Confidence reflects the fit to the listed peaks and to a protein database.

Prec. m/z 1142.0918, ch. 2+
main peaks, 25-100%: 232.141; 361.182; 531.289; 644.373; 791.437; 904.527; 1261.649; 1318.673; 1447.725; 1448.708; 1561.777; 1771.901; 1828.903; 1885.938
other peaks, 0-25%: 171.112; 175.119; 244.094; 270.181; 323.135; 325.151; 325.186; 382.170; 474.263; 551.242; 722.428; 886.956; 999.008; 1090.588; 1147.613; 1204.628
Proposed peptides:
1. VGIQGGPLNEGGGGADLFLGLEGR: 0.99
Modifications: none; Calculated monoisotopic mass: 2282.1655 Da; Mass error: +1.5 ppm; Intensity explained: 89%; Source protein: Outer membrane protein beta-barrel domain-containing protein (MXAN_7032, Q1CWS8); Taxon: Myxococcus xanthus; Neutral mass: 2282.169 Da; Order taken from the database: V1-I3, P7-L8, A15-D16
Peak annotations:
m/z 171.112: internal GI
m/z 175.119: y1
m/z 232.141: y2
m/z 244.094: internal NE
m/z 270.181: b3
m/z 325.186: internal PLN
m/z 361.182: y3
m/z 474.263: y4
m/z 531.289: y5
m/z 644.373: y6
m/z 722.428: b8
m/z 791.437: y7
m/z 904.527: y8
m/z 1090.588: y10
m/z 1147.613: y11
m/z 1204.628: y12
m/z 1261.649: y13
m/z 1318.673: y14
m/z 1447.725: y15
m/z 1561.777: y16
m/z 1771.901: y18
m/z 1828.903: y19
m/z 1885.938: y20

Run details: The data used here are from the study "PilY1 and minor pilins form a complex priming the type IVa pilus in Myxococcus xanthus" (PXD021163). Sampled organism(s): Myxococcus xanthus DK 1622. Experimental condition: strain: DK1622 derivative. Proteins were cut into peptides with trypsin. Instrument for these spectra: Q Exactive.